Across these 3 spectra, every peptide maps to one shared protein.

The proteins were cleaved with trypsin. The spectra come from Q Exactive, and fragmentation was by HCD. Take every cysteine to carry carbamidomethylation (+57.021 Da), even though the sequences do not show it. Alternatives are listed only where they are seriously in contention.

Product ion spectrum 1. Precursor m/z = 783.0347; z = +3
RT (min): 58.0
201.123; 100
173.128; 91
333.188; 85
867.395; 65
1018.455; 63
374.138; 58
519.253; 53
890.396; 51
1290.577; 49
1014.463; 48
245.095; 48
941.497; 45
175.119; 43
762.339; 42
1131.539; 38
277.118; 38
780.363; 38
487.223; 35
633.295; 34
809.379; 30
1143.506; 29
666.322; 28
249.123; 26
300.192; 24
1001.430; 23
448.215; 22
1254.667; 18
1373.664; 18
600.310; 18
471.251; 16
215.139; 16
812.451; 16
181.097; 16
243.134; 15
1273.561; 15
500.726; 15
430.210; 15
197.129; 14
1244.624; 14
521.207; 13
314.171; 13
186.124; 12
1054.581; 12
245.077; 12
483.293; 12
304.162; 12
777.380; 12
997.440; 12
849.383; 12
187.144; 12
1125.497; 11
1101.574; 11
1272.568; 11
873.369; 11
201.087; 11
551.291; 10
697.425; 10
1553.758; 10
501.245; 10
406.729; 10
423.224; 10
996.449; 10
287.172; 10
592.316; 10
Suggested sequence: TVVWNGPM(+15.99)GVFEFSNFAN(+0.98)GTR
Assignment confidence: very likely
Lower-ranked matches: none found
Ion assignments:
* 173.128 = a2
* 175.119 = y1
* 201.123 = b2
* 245.095 = internal PM(+15.99)
* 249.123 = internal FE-CO
* 277.118 = internal FE
* 300.192 = b3
* 333.188 = y3
* 448.215 = y4
* 501.245 = y5-H2O
* 519.253 = y5
* 600.310 = b5
* 666.322 = y6
* 780.363 = y7
* 849.383 = y8-H2O
* 867.395 = y8
* 996.449 = y9-H2O
* 997.440 = y9-NH3
* 1014.463 = y9
* 1125.497 = y10-H2O
* 1143.506 = y10
* 1272.568 = y11-H2O
* 1290.577 = y11

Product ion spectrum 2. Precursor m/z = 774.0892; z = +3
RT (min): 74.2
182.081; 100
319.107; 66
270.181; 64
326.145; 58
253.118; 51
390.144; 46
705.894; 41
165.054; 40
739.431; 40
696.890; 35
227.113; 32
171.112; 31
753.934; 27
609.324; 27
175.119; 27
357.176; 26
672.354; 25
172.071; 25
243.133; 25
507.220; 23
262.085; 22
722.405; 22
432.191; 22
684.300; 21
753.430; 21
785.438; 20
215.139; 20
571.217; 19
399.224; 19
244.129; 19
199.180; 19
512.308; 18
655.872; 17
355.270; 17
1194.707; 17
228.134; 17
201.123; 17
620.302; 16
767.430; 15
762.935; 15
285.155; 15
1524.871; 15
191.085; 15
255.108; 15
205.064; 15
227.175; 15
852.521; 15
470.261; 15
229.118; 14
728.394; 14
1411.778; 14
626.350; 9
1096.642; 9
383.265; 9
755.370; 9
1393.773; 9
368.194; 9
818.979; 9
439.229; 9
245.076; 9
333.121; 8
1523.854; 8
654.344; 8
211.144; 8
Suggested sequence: IGVIENLIDKVDTLIIGGGM(+15.99)AY
Assignment confidence: near certain
Lower-ranked matches: none found
Ion assignments:
* 171.112 = b2
* 172.071 = internal GGG
* 182.081 = y1
* 199.180 = internal LI-CO
* 201.123 = internal ID-CO
* 205.064 = internal GM(+15.99)
* 215.139 = internal TL
* 227.175 = internal LI
* 228.134 = internal NL
* 229.118 = internal ID
* 243.133 = internal IE
* 244.129 = internal DK
* 253.118 = y2
* 262.085 = internal GGM(+15.99)
* 270.181 = b3
* 285.155 = internal IGGG
* 319.107 = internal GGGM(+15.99)
* 333.121 = internal GGM(+15.99)A
* 355.270 = a4
* 357.176 = internal IEN
* 383.265 = b4
* 399.224 = internal GVIE
* 470.261 = internal IENL
* 507.220 = y6-CH4SO
* 512.308 = b5
* 571.217 = y6
* 609.324 = b6-NH3
* 620.302 = y7-CH4SO
* 626.350 = b6
* 684.300 = y7
* 696.890 = b13-H2O^2
* 705.894 = b13^2
* 722.405 = b7-NH3
* 739.431 = b7
* 753.430 = b14-H2O^2
* 753.934 = b14-H2O^2 13C
* 818.979 = b15^2
* 852.521 = b8
* 1194.707 = b11
* 1523.854 = b14
* 1524.871 = b14 13C

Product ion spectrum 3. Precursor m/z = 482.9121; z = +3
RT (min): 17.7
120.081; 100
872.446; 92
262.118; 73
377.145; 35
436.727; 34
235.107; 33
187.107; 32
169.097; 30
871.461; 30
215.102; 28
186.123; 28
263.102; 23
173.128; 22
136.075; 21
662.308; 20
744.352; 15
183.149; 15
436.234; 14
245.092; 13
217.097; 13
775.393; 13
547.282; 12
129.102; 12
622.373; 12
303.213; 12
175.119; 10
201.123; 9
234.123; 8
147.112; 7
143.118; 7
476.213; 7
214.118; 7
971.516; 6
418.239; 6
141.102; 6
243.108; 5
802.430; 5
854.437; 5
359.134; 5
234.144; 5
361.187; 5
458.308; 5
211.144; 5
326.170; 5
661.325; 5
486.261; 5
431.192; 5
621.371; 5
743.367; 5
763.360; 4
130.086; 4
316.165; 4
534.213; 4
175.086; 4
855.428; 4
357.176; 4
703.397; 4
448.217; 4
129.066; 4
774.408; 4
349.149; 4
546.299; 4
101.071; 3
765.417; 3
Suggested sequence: VDFNVPLDEN(+0.98)RK
Assignment confidence: near certain
Lower-ranked matches: none found
Ion assignments:
* 120.081 = imm F
* 129.102 = y1-H2O
* 130.086 = y1-NH3
* 147.112 = y1
* 183.149 = internal PL-CO
* 186.123 = internal NV-CO
* 187.107 = a2
* 211.144 = internal PL
* 214.118 = internal NV
* 215.102 = b2
* 234.123 = internal FN-CO
* 235.107 = internal DF-CO
* 262.118 = internal FN
* 263.102 = internal DF
* 303.213 = y2
* 326.170 = internal PLD
* 361.187 = internal FNV
* 377.145 = internal DFN
* 418.239 = y3
* 436.727 = y7^2
* 448.217 = a4
* 476.213 = b4
* 486.261 = y8^2
* 547.282 = y4
* 662.308 = y5
* 775.393 = y6
* 854.437 = y7-H2O
* 872.446 = y7
* 971.516 = y8

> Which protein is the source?
Phosphoglycerate kinase (pgk, A3DBQ0, Acetivibrio thermocellus).

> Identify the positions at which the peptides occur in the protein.
VDFNVPLDENRK (23-34), IGVIENLIDKVDTLIIGGGMAY (206-227), TVVWNGPMGVFEFSNFANGTR (316-336).

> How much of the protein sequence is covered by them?
Coverage by residue: 55 of 397 (14%).